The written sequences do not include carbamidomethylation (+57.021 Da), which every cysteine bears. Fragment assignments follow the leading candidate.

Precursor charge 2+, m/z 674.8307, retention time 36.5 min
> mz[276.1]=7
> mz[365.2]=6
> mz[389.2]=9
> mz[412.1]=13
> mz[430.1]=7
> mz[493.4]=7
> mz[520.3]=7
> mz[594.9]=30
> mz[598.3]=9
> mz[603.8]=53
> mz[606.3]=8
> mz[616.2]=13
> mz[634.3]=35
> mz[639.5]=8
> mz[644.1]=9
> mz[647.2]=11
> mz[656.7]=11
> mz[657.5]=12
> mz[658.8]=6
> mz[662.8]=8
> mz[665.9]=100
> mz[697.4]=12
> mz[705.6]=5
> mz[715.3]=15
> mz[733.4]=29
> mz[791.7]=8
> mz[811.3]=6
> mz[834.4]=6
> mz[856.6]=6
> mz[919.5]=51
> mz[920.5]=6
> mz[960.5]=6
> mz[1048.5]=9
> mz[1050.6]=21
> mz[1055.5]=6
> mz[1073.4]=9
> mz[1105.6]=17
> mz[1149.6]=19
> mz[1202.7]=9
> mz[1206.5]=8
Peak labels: y2 (276.1), y3 (389.2), y4 (520.3), y5 (634.3), y6 (733.4), y7 (919.5), y8 (1048.5), y9 (1105.6), y10 (1206.5), y10^2+ (603.8), y11^2+ (639.5), b5 (430.1), b6 (616.2), b7 (715.3), b9 (960.5), b10 (1073.4), y10-18^2+ (594.9), b5-18 (412.1), b6-18 (598.3), b7-18 (697.4), b8-18 (811.3), b10-18 (1055.5), precursor-18^2+ (665.9), y7 iso1 (920.5)
Proposed peptides: {"AATGEWVNMIEK": "99%"}
Chemical formula: C59H93N15O19S; Precursor error: -1.8 ppm; Cleavages seen: 10 of 11; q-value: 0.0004; Species: Bacillus subtilis; Peptide ends: one end was not made by the enzyme

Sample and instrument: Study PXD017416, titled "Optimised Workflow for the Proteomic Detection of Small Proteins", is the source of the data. The sample under study is from Bacillus subtilis subsp. subtilis str. 168. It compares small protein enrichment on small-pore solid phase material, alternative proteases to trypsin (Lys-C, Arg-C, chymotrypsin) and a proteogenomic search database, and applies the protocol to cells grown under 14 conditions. Recorded for this sample: strain: 168 trp+; material: cells (intracellular proteins); extract: Lys-C digest; method: LTQ Orbitrap Elite, CID. Digestion was done with trypsin. How were the ions fragmented? By CID. Low-resolution MS/MS; allow 0.5 m/z on fragment masses.